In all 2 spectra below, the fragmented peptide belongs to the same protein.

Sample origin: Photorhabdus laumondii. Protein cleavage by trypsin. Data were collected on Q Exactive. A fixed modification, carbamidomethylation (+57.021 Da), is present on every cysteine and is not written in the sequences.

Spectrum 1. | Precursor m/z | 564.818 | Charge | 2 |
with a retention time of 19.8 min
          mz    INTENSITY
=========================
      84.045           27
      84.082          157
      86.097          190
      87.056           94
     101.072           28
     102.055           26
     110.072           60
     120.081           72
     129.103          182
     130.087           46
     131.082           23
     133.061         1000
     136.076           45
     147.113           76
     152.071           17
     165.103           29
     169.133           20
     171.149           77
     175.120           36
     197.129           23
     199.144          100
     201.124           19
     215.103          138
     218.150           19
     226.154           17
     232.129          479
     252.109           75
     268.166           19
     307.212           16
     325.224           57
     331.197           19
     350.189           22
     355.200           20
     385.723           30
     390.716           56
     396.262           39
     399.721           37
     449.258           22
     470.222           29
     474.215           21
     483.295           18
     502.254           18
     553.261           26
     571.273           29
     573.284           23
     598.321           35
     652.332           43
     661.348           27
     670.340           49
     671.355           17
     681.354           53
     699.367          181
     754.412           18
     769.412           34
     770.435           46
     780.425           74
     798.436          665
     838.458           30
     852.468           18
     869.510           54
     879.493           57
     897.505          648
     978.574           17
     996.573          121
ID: KPVASDTVVVN
Match confidence: high
Labelled peaks:
- 84.08: imm(K-NH3)
- 87.06: imm(N)
- 133.06: y1
- 169.13: internal-PV-CO
- 171.15: internal-VV-CO
- 197.13: internal-PV
- 199.14: internal-VV
- 201.12: internal-TV
- 215.10: y2-NH3
- 226.15: b2
- 232.13: y2
- 268.17: internal-PVA
- 307.21: b3-H2O
- 325.22: b3
- 331.20: y3
- 350.19: b7++
- 355.20: internal-PVAS
- 390.72: b8-H2O++
- 396.26: b4
- 399.72: b8++
- 449.26: b9++
- 470.22: internal-PVASD
- 483.30: b5
- 571.27: internal-PVASDT
- 598.32: b6
- 681.35: b7-H2O
- 699.37: b7
- 770.44: a8
- 780.43: b8-H2O
- 798.44: b8
- 869.51: a9
- 879.49: b9-H2O
- 897.51: b9
- 996.57: b10

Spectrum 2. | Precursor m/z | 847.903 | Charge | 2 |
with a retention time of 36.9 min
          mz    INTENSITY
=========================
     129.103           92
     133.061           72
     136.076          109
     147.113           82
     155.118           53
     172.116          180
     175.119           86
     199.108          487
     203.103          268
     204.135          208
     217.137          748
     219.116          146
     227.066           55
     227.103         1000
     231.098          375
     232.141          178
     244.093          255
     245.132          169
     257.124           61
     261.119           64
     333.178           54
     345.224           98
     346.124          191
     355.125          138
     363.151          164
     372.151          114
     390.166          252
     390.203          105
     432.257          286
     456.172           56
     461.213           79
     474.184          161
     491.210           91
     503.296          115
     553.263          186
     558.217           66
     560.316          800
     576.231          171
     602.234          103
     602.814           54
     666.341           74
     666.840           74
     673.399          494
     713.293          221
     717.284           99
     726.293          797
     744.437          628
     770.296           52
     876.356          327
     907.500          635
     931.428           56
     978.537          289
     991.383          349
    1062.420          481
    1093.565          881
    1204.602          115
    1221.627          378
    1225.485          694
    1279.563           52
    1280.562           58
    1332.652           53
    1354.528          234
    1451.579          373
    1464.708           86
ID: TEDQQN(deam)AYALGASLGR
Match confidence: high
Labelled peaks:
- 136.08: imm(Y)
- 175.12: y1
- 203.10: a2
- 231.10: b2
- 232.14: y2
- 244.09: internal-DQ
- 257.12: internal-QQ
- 345.22: y3
- 346.12: b3
- 372.15: internal-DQQ
- 432.26: y4
- 456.17: b4-H2O
- 474.18: b4
- 503.30: y5
- 560.32: y6
- 666.34: y13-H2O++
- 666.84: y13-H2O++ 13C
- 673.40: y7
- 744.44: y8
- 770.30: b7-H2O
- 907.50: y9
- 978.54: y10
- 1093.57: y11
- 1204.60: y12-NH3
- 1221.63: y12
- 1332.65: y13-NH3
- 1464.71: y14

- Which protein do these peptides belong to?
  Peptidyl-prolyl cis-trans isomerase (fkpA, A0A6L9JSC1).

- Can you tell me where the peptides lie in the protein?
  TEDQQNAYALGASLGR (42-57), KPVASDTVVVN (159-169).

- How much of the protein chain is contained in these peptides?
  27 of 254 residues, which is 11%.